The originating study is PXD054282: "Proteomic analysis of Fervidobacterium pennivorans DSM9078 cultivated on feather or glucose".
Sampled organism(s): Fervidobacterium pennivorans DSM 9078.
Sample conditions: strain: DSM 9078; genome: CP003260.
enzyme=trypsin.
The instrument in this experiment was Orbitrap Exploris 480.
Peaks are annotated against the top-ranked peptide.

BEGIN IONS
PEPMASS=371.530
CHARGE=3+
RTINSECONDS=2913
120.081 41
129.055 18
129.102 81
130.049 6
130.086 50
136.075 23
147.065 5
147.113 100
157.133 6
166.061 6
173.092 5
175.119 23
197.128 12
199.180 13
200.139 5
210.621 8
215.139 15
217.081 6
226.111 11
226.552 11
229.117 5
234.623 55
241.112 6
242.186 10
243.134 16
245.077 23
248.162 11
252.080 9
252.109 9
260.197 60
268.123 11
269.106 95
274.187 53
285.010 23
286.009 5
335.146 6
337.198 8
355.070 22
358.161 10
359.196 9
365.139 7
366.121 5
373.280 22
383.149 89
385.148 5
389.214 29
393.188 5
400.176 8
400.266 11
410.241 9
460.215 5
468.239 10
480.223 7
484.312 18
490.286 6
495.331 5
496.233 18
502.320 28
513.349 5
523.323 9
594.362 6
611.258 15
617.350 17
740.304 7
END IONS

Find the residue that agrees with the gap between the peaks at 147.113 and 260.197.
Between the peaks lies a gap of 113.084, matching leucine or isoleucine (L/I), for which the residue mass is 113.084.

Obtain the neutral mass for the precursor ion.
Subtract 1.00728 from the m/z and multiply the result by 3: 1111.568 Da.

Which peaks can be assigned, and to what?
y1 (147.113) | y2 (260.197) | y3 (373.280) | y4 (502.320) | y5 (617.350) | b2 (269.106) | b3 (383.149) | b4 (496.233) | b5 (611.258) | b6 (740.304) | y1-18 (129.102) | y1-17 (130.086) | y2-18 (242.186) | y4-18 (484.312) | b3-18 (365.139) | b3-17 (366.121) | a2 (241.112) | a4 (468.239) | internal EL-28 (215.139) | internal DE-28 (217.081) | internal ID (229.117) | internal EL (243.134) | internal DE (245.077) | internal HN (252.109) | internal IDE (358.161) | internal HNID (480.223)

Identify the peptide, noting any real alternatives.
MHNIDELLK
Confidence: near certain
Lower-ranked matches: none